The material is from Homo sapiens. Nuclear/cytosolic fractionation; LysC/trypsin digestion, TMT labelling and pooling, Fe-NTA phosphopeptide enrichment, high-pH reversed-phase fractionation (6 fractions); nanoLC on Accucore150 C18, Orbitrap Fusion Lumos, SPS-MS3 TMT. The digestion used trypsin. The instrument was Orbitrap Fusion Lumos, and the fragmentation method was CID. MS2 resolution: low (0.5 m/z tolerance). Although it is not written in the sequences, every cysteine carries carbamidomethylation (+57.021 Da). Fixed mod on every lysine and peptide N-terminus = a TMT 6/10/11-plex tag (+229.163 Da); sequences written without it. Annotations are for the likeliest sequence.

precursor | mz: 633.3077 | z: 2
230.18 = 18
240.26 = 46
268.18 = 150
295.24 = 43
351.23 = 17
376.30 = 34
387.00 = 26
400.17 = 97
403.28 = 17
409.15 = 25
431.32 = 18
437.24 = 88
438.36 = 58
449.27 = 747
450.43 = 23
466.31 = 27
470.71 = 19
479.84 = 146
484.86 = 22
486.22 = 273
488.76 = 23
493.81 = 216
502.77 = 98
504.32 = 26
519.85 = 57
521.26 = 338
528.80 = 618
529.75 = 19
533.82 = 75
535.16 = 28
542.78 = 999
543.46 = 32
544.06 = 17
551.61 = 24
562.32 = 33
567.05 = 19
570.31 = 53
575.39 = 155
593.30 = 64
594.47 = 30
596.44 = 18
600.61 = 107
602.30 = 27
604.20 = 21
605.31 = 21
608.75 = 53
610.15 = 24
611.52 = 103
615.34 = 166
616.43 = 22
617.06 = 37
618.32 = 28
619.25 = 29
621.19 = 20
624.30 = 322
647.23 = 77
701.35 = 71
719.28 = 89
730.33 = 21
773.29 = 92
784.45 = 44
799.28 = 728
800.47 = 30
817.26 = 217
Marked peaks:
295.24: y2
449.27: y4
647.23: y6
619.25: b3
817.26: b5
486.22: b7++
542.78: b8++
730.33: y7-H3PO4
521.26: b3-H3PO4
618.32: b4-H3PO4
719.28: b5-H3PO4
799.28: b5-H2O
437.24: b7-H3PO4++
493.81: b8-H3PO4++
624.30: precursor-H2O++
450.43: y4 isotope
800.47: b5-H2O isotope
Rank 1: AHT[Phospho]PTPGIY (prob. 0.99)
Modified residues: phosphorylation on T3
Molecular formula: C52[13C]4H86N12[15N]O18P
Monoisotopic mass: 1264.6056 Da
Matched intensity: 59%
Termini: one end was not made by the enzyme